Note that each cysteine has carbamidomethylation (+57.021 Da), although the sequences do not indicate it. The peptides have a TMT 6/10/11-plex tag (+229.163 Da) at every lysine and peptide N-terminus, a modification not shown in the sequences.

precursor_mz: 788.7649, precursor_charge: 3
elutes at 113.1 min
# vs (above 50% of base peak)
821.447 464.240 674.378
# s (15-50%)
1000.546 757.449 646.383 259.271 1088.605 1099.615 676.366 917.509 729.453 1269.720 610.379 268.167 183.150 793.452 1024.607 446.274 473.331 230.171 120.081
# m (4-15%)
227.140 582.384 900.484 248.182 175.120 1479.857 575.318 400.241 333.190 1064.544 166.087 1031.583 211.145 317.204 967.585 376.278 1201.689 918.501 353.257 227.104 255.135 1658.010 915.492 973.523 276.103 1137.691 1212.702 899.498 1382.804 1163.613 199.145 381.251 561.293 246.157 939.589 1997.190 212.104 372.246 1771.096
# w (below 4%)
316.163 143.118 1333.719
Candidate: SM(ox)PLFPIGIVM(ox)QLTELSAR
Assignment confidence: 99%
Other contenders: none in contention
Chemical formula: C103[13C]4H179N24[15N]O30S2 | Calculated monoisotopic mass: 2363.2796 Da | Precursor error: -2.8 ppm | Matched intensity: 81% | Backbone bonds with an ion: 17 of 18 | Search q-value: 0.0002 | Protein: HTH-type transcriptional regulator GlnR (glnR, P37582) | Residues: 8-26 | Order not fixed by the main ion series: Q12-L13
Interpreted peaks: 175.120 y1; 246.157 y2; 333.190 y3; 446.274 y4; 575.318 y5; 676.366 y6; 917.509 y8; 1064.544 y9; 1163.613 y10; 1333.719 y12; 317.204 b1; 464.240 b2; 561.293 b3; 674.378 b4; 821.447 b5; 918.501 b6; 1031.583 b7; 1088.605 b8; 1201.689 b9; 316.163 y3-NH3; 899.498 y8-H2O; 1000.546 y9-CH4SO; 1099.615 y10-CH4SO; 1212.702 y11-CH4SO; 1269.720 y12-CH4SO; 1382.804 y13-CH4SO; 1479.857 y14-CH4SO; 400.241 b2-CH4SO; 610.379 b4-CH4SO; 757.449 b5-CH4SO; 900.484 b6-H2O; 967.585 b7-CH4SO; 1024.607 b8-CH4SO; 1137.691 b9-CH4SO; 646.383 a4; 793.452 a5; 183.150 internal PL-CO; 211.145 internal PL; 268.167 internal PIG; 276.103 internal M(ox)Q; 381.251 internal PIGI; 120.081 imm F; 230.171 tag ion

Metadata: Biological source: Bacillus subtilis PY79. Experimental condition: strain: PY79; material: mature spores; extract: high pH reversed-phase peptide fraction; fraction: 8. Proteolysis was carried out with trypsin. These spectra were measured on Orbitrap Fusion.